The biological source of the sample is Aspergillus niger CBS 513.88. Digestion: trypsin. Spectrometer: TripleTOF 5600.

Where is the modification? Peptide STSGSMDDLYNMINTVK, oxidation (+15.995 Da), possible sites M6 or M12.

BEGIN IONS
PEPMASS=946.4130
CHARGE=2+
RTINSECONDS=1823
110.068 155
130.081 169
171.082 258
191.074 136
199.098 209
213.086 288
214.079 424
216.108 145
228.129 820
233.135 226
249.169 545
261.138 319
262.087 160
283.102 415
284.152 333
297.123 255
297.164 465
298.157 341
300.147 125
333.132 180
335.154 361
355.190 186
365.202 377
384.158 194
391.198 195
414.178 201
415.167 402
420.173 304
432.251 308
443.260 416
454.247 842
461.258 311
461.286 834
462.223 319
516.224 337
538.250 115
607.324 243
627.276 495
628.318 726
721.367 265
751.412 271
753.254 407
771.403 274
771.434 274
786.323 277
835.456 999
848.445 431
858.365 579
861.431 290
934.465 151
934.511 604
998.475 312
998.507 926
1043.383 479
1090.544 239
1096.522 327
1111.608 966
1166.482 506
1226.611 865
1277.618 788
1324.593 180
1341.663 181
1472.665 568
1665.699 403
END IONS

For y7 at 835.456, y8 at 998.507 and y9 at 1111.608, M12 gives a match and placement on M6 gives none. M12 is the site: STSGSMDDLYNM[+15.9949]INTVK.

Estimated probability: 0.99
Annotated peaks: b2-H2O (171.082), b4 (333.132), internal-LYN (391.198), b5 (420.173), y4-H2O (443.260), y4 (461.258), y6 (721.367), y7-CH4SO (771.434), y7 (835.456), y8-CH4SO (934.511), y8 (998.507), y9 (1111.608), y10 (1226.611), y11-NH3 (1324.593), y11 (1341.663), y12 (1472.665)